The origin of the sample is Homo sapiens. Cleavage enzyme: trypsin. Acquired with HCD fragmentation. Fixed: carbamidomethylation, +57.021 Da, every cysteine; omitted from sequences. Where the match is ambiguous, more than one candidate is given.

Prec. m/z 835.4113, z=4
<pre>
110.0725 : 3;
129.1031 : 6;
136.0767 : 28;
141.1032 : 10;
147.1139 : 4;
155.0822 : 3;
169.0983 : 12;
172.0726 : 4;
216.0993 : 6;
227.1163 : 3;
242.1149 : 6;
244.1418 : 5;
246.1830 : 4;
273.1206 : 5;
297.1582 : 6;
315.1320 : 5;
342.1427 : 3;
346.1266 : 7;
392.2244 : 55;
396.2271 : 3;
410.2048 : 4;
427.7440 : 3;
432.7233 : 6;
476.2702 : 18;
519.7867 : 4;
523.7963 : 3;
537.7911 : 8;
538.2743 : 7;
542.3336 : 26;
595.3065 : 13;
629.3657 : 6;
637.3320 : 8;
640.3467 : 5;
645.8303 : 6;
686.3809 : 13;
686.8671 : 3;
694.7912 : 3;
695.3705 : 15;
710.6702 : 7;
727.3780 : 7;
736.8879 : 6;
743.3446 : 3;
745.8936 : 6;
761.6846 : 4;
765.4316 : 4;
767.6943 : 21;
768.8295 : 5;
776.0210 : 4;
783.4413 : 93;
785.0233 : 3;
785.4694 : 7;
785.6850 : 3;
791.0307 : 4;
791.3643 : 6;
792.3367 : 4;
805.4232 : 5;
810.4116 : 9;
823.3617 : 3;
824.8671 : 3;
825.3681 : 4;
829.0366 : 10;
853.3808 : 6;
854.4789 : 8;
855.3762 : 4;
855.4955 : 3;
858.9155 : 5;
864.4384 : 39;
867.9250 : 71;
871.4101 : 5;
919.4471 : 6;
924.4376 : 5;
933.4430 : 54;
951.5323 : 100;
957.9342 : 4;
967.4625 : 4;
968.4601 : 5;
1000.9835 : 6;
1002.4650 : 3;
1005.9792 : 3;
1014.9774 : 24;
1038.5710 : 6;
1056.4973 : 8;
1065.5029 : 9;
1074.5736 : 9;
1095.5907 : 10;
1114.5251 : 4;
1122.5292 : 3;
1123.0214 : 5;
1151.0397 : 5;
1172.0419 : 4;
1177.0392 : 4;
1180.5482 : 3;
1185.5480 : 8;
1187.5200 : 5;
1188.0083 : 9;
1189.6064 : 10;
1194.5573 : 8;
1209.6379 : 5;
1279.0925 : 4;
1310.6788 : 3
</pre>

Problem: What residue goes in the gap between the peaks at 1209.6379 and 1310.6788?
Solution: Gap of 101.0409 observed, consistent with residue mass 101.0477 for threonine (T).

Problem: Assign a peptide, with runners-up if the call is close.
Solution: SRPEAVSHPLN(+0.98)TVTEDMYTNGSPAPGSPAQVK, 99%

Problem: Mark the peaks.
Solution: Imm-H = 110.0725, y1-H2O = 129.1031, Imm-Y = 136.0767, int. PA-CO = 141.1032, y1 = 147.1139, int. PG = 155.0822, int. PA = 169.0983, int. NG = 172.0726, int. TN = 216.0993, b2-NH3 = 227.1163, int. GSP = 242.1149, b2 = 244.1418, y2 = 246.1830, int. TNG = 273.1206, int. PAQ = 297.1582, int. TED = 346.1266, y8 2+ = 392.2244, int. PAQV = 396.2271, int. PAPGS = 410.2048, y9 2+ = 427.7440, b8 2+ = 432.7233, y10 2+ = 476.2702, y11 2+ = 519.7867, b10 2+ = 537.7911, y5 = 542.3336, b11 2+ = 595.3065, y6 = 629.3657, b6 = 640.3467, b12 2+ = 645.8303, b13 2+ = 695.3705, b19 3+ = 710.6702, b7 = 727.3780, b14-H2O 2+ = 736.8879, b14 2+ = 745.8936, y8-H2O = 765.4316, b21 3+ = 767.6943, y8 = 783.4413, b15 2+ = 810.4116, y9 = 854.4789, b16-H2O 2+ = 858.9155, b8 = 864.4384, b16 2+ = 867.9250, b17-H2O 2+ = 924.4376, b17 2+ = 933.4430, y10 = 951.5323, b18-H2O 2+ = 1005.9792, b18 2+ = 1014.9774, y11 = 1038.5710, b19-H2O 2+ = 1056.4973, b19 2+ = 1065.5029, b10 = 1074.5736, y12 = 1095.5907, b20 2+ = 1122.5292, b20 2+ isotope = 1123.0214, b21 2+ = 1151.0397, b22-H2O 2+ = 1185.5480, b11 = 1189.6064, b22 2+ = 1194.5573, y13 = 1209.6379, y14 = 1310.6788